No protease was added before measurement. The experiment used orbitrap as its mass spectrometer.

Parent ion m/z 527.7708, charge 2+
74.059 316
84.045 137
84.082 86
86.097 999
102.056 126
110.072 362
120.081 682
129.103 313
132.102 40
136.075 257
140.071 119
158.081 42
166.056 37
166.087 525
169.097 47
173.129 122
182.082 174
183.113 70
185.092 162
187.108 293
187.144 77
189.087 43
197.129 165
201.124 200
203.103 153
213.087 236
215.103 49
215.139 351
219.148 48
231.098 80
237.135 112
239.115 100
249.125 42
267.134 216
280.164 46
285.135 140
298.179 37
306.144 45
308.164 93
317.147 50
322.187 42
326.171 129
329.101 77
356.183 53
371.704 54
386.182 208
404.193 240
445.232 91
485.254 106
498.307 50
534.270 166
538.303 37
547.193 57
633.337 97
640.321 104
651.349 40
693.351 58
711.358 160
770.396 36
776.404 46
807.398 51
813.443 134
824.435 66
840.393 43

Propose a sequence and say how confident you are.
ETLAHVHTF
Est. probability: 0.99

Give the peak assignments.
imm. L/I = 86.097, imm. F = 120.081, y1 = 166.087, imm. H = 110.072, int(TL) = 215.139, imm. T = 74.059, y3 = 404.193, b2-H2O = 213.087, y2 = 267.134, y3-H2O = 386.182, b5-H2O = 534.270, int(TL-H2O) = 197.129, y6 = 711.358, a2 = 203.103, imm. E-H2O = 84.045, a1 = 102.056, int(HV) = 237.135, y4-H2O = 485.254, y5 = 640.321, int(HT) = 239.115, b6-H2O = 633.337, b8 2+ = 445.232, b2 = 231.098, int(TL-CO) = 187.144, y7 = 824.435, y6-H2O = 693.351, y6 2+ = 356.183, y2-H2O = 249.125, int(LAH) = 322.187, b6 = 651.349, b7-H2O = 770.396

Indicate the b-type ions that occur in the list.
b2, b6 and b8.

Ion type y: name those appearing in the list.
y1, y2, y3, y5, y6 and y7.

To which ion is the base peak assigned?
At m/z 86.097 the ion is imm. L/I, which denotes the immonium ion of leucine or isoleucine.